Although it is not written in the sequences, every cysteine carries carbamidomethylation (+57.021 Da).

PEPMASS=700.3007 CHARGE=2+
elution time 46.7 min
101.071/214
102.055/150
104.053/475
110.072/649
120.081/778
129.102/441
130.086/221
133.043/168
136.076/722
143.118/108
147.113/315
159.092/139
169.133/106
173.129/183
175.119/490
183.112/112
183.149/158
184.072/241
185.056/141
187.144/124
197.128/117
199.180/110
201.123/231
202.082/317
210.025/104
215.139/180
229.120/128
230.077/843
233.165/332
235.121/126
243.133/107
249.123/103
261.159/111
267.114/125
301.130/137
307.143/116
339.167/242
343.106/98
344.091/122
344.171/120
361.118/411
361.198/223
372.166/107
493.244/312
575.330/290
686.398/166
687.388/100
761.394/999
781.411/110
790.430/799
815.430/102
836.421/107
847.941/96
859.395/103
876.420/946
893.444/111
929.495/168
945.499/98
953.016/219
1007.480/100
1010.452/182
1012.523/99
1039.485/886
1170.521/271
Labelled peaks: y1 = 175.119 | y2 = 361.198 | y4 = 575.330 | y6 = 761.394 | y7 = 876.420 | y8 = 1039.485 | y9 = 1170.521 | b2 = 230.077 | b3 = 361.118 | y2-17 = 344.171 | y7-17 = 859.395 | b3-18 = 343.106 | b3-17 = 344.091 | a2 = 202.082 | TI-28 internal = 187.144 | TI-18 internal = 197.128 | TI internal = 215.139 | immonium E = 102.055 | immonium M = 104.053 | immonium Y = 136.076 | immonium W = 159.092
Interpretation: NDMYDGETIWR (almost certain)
Modified residues: none
Molecular formula: C60H86N16O21S
Calculated mass: 1398.5874 Da
Error: -0.4 ppm
Share of listed intensity explained: 48%
Bond coverage: 7 of 10
Cleavage: one end was not made by the enzyme
Residues the ladder does not order: N1-D2, G6-E7, T8-I9

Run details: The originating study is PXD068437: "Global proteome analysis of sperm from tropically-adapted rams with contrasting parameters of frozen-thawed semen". The sample is from Ovis aries. The digestion used trypsin. Instrument used: Q Exactive Plus.